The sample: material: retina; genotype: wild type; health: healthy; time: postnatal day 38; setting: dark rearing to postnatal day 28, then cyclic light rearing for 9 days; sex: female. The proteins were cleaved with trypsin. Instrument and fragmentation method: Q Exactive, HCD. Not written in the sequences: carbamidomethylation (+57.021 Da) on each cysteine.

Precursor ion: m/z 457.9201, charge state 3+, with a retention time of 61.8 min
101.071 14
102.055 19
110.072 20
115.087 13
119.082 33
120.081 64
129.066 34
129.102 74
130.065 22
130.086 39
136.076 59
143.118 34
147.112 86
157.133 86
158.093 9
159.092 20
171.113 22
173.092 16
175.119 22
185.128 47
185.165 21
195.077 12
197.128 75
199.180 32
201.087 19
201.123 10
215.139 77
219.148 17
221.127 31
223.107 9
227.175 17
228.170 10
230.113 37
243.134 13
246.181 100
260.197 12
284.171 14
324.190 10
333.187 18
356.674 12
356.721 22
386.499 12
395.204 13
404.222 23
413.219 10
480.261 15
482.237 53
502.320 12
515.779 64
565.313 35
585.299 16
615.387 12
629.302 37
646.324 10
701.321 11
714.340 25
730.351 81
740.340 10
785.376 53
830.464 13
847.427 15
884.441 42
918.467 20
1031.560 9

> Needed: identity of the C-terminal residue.
Lysine, i.e. K.

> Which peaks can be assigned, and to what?
102.06 a1
129.10 y1-H2O
130.09 y1-NH3
147.11 y1
215.14 a2
228.17 y2-H2O
243.13 b2
246.18 y2
324.19 b3-H2O
480.26 y8^2
515.78 y9^2
565.31 y10^2
830.46 y7

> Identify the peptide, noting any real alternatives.
EIVAEAERLDVK
Estimated probability: 99%